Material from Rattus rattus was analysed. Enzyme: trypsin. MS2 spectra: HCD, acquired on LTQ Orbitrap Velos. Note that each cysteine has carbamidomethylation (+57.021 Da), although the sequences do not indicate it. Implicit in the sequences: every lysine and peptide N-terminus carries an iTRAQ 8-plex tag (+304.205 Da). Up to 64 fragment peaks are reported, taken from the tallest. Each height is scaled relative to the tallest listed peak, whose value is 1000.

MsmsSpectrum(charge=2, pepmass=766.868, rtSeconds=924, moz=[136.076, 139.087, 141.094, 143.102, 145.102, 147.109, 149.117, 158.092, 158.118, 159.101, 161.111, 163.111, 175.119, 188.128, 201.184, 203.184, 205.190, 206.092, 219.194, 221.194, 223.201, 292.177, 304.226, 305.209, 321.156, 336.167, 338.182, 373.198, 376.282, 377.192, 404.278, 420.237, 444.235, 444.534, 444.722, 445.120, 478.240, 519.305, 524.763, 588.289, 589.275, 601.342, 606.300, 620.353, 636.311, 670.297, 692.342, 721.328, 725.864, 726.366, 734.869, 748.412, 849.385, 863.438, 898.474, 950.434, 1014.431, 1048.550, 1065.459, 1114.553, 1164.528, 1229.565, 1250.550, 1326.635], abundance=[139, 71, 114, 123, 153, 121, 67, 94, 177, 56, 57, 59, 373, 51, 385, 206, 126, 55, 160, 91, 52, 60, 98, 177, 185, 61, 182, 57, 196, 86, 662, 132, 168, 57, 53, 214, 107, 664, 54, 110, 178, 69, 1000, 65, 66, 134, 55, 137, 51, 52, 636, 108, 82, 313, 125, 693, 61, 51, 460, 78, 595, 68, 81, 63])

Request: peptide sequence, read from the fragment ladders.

The neutral mass calculated from the precursor m/z 766.868 and charge 2+ is 1531.721 Da.

y ladder, starting at 19.018 for water plus a proton, read from the C-terminus:
y1 175.119: +156.101 = R
y2 338.182: +163.063 = Y
y? 670.297: +332.115 = a stretch that the mass alone does not identify
y? 1014.431: +344.134 = a stretch that the mass alone does not identify
From the last y ion to the intact peptide (MH+): 518.30 = a gap that could be D + V, after taking off the terminal +304.21

b ions read from the N-terminal end; the starting point is a proton (1.007):
b1 404.278: +403.271 = V with the terminal +304.21
b2 519.305: +115.027 = D
b3 620.353: +101.048 = T
b4 748.412: +128.059 = Q
b5 863.438: +115.026 = D

Reading, N- to C-terminus: VDTQD[332.115 Da]YR (unresolved stretches are given as masses).

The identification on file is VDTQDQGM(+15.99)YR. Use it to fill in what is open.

The gap of 332.115 is QGM(+15.99), calculated 332.115.
Its calculated mass is 1531.724 Da, and the precursor gives 1531.721.

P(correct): 99%
Peak identities: imm. Y 136.076, y1-NH3 158.092, y1 175.119, cleaved tag 305.209, y2-NH3 321.156, y2 338.182, a1 376.282, b1 404.278, y4-CH4SO 478.240, b2 519.305, y5-CH4SO 606.300, b3 620.353, y5 670.297, y6-CH4SO 721.328, precursor-CH4SO++ 734.869, b4 748.412, y7-CH4SO 849.385, b5 863.438, y8-CH4SO 950.434, y8 1014.431, y9-CH4SO 1065.459